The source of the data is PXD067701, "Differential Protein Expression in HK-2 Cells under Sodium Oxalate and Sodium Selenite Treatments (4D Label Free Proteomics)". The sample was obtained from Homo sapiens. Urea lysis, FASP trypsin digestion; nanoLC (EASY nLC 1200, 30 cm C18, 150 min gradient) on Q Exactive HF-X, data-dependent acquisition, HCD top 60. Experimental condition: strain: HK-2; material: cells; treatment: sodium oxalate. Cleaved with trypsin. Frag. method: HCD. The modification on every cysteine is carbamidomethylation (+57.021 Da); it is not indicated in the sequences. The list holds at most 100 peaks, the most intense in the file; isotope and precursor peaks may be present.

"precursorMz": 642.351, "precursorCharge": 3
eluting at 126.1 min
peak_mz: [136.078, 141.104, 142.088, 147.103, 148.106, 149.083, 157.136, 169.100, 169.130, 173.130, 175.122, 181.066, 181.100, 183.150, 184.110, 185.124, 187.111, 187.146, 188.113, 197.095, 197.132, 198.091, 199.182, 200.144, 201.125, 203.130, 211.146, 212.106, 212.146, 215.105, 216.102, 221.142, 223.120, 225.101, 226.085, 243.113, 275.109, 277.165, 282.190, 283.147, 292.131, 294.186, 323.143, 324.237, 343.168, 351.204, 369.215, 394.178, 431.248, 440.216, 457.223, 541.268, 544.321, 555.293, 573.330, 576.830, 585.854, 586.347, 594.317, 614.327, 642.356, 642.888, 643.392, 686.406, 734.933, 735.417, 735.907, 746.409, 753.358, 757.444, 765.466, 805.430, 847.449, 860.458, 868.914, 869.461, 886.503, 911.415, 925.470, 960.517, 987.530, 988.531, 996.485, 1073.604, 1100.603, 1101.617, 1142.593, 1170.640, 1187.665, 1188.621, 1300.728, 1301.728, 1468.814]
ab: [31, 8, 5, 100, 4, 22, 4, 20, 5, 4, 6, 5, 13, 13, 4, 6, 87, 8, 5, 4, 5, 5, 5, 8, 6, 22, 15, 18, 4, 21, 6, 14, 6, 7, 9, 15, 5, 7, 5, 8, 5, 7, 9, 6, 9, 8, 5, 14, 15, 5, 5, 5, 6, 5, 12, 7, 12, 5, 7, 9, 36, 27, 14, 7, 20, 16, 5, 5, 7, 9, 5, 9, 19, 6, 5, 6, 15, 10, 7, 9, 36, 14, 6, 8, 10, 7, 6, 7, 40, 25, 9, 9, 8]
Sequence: DVQNPAISITENVLHFK
Reliability: firm
Other possibilities: none
Molecular formula: C86H137N23O27; Monoisotopic mass: 1924.0054 Da; Bonds covered: 11 of 16; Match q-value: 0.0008; Species: Homo sapiens; Measured neutral mass: 1924.031 Da; Cleavage: one end was not made by the enzyme
Peak assignments: 187.111 [a2]; 188.113 [a2 M+1]; 197.095 [b2-H2O]; 215.105 [b2]; 294.186 [y2]; 343.168 [b3]; 369.215 [int. PAIS]; 431.248 [y3]; 544.321 [y4]; 594.317 [y10++]; 757.444 [y6]; 847.449 [y15-NH3++]; 869.461 [y7-NH3]; 987.530 [y8]; 988.531 [y8 M+1]; 1100.603 [y9]; 1170.640 [y10-NH3]; 1187.665 [y10]; 1300.728 [y11]; 1301.728 [y11 M+1]; 1468.814 [y13]